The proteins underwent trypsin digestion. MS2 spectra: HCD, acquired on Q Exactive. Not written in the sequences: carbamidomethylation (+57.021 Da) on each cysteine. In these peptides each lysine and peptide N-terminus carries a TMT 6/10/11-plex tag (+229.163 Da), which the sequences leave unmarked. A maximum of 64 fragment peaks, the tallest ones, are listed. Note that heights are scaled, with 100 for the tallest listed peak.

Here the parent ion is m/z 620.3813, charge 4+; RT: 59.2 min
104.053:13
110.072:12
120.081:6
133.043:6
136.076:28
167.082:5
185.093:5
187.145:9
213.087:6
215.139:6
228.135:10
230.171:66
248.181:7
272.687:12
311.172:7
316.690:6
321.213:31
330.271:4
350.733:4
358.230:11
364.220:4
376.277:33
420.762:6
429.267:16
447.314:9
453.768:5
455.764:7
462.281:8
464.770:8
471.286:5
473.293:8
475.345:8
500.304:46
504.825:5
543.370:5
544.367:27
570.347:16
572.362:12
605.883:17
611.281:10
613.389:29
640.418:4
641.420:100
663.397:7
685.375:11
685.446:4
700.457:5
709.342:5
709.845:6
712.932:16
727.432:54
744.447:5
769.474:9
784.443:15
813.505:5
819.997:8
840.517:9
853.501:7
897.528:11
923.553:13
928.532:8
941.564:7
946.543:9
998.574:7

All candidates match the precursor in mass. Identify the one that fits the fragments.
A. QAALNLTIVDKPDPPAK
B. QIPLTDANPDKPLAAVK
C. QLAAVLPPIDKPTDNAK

Chosen: A (QAALNLTIVDKPDPPAK).

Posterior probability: 99%
What each peak is:
- int PD-CO, 185.09
- int LT-CO, 187.15
- int PD, 213.09
- int LT, 215.14
- int LN, 228.14
- tag ion, 230.17
- y_3^2, 272.69
- y_4^2, 321.21
- b_1, 358.23
- y_1, 376.28
- b_2, 429.27
- y_2, 447.31
- int DK, 473.29
- b_3, 500.30
- y_3, 544.37
- int DKP, 570.35
- int VDK, 572.36
- y_7^2, 605.88
- b_4, 613.39
- y_4, 641.42
- y_8^2, 663.40
- int DKPD, 685.38
- int IVDK, 685.45
- y_9^2, 712.93
- b_5, 727.43
- y_10^2, 769.47
- b_11^2, 813.51
- y_11^2, 820.00
- b_6, 840.52
- y_6, 853.50
- b_7-H2O, 923.55
- b_7, 941.56